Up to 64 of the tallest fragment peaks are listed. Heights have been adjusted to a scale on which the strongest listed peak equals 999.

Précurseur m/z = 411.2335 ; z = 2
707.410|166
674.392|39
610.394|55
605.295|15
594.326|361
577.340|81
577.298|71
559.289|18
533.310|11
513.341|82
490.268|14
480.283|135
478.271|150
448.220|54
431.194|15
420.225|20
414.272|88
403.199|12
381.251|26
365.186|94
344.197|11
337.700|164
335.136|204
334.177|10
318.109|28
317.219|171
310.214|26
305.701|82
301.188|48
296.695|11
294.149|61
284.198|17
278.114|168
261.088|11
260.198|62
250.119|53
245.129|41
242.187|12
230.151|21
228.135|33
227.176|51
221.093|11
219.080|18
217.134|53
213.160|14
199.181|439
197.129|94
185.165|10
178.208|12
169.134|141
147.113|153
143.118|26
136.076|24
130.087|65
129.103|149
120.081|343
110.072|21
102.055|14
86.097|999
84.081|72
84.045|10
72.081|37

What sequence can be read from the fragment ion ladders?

Neutral precursor mass: 820.452 Da, from m/z 411.2335 at charge 2+.

y series, C-terminal residue first, counted from water plus a proton (19.018):
y1 147.113: +128.095 = K
y2 294.149: +147.036 = M(+15.99)
y3 365.186: +71.037 = A
y4 478.271: +113.085 = L/I
y5 577.340: +99.069 = V
y6 674.392: +97.052 = P
Whole peptide (MH+) minus the last y ion: 147.07 = F

b series, N-terminal residue first, counted from a proton (1.007):
b2 245.129: +244.122 = a mass that would fit F + P, or L/I + M
b3 344.197: +99.068 = V

FPVIAM[Oxidation]K is the matched peptide, and its calculated mass is 820.452 Da. Note that the steps do not separate L from I.

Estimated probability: 0.99
Ion assignments:
72.081: imm V
84.081: imm K-NH3
86.097: imm L/I
120.081: imm F
129.103: y1-H2O
130.087: y1-NH3
147.113: y1
169.134: internal PV-CO
185.165: internal VI-CO
197.129: internal PV
213.160: internal VI
217.134: a2
219.080: internal AM[Oxidation]
230.151: y2-CH4SO
245.129: b2
284.198: internal VIA
294.149: y2
301.188: y3-CH4SO
305.701: y6-CH4SO++
310.214: internal PVI
337.700: y6++
344.197: b3
365.186: y3
381.251: internal PVIA
414.272: y4-CH4SO
478.271: y4
513.341: y5-CH4SO
577.340: y5
610.394: y6-CH4SO
674.392: y6